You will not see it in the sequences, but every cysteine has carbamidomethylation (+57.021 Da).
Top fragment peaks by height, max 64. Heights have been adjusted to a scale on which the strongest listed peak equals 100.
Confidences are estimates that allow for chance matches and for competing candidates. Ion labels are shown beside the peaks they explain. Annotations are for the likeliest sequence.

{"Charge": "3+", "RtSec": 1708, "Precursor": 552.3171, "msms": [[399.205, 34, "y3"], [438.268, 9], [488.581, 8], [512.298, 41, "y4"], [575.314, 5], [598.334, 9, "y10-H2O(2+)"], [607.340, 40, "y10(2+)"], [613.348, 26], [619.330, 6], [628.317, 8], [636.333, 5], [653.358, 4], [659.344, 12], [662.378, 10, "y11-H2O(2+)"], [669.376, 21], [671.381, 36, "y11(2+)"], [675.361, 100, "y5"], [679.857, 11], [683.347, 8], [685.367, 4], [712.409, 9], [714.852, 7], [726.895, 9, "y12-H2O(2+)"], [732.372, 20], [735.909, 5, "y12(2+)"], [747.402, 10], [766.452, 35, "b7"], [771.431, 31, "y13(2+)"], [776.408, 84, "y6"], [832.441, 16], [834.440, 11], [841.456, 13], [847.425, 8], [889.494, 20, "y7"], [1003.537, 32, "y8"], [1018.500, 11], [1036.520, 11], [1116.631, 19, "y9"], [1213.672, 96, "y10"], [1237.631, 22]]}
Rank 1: IAEKPLNLTYIHSR - confident, 99%
Formula: C75H123N21O21
Calculated mass: 1653.9202 Da
Precursor mass error: +5.6 ppm
Intensity explained: 69%
Neutral mass: 1653.929 Da

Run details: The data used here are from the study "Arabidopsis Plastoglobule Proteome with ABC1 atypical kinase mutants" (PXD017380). Taxonomy: Arabidopsis thaliana. The digestion used trypsin. The measurements were made on Q Exactive.